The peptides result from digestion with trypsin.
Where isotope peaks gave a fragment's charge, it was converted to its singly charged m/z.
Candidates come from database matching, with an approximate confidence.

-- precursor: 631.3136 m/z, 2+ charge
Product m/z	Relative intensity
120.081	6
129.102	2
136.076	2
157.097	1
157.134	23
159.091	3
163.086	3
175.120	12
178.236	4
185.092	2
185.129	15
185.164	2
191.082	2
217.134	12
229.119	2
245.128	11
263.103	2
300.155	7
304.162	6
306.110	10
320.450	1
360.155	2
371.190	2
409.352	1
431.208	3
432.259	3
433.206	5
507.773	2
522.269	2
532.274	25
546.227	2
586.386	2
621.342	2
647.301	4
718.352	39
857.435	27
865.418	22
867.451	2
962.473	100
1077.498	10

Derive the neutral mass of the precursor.
(m/z − 1.00728) × 2 = 1260.613 Da.

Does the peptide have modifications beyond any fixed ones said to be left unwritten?
No, none.

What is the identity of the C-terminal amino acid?
Arginine, i.e. R.

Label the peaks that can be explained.
y1 +R at 175.120; y2 +E at 304.162; y3 +E at 433.206; y4 +V at 532.274; y5 +W at 718.352; y6 +F at 865.418; y7 +P at 962.473; y8 +D at 1077.498; b2 +AL at 185.129; b3 +D at 300.155; a2 at 157.134; int PF-CO at 217.134; int LD at 229.119; int PF at 245.128; int DPF at 360.155; int PFW at 431.208; imm F at 120.081; imm W at 159.091

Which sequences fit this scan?
ALDPFWVEER
Chance of being right: 0.99
Runners-up: none close

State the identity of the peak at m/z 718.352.
The signal at m/z 718.352 corresponds to y5, namely the last 5 residues (WVEER), charge 1+.

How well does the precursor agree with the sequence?
The error is -1.0 ppm, given a calculated m/z of 631.3142.

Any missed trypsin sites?
None.

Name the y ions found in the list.
y1, y2, y3, y4, y5, y6, y7 and y8.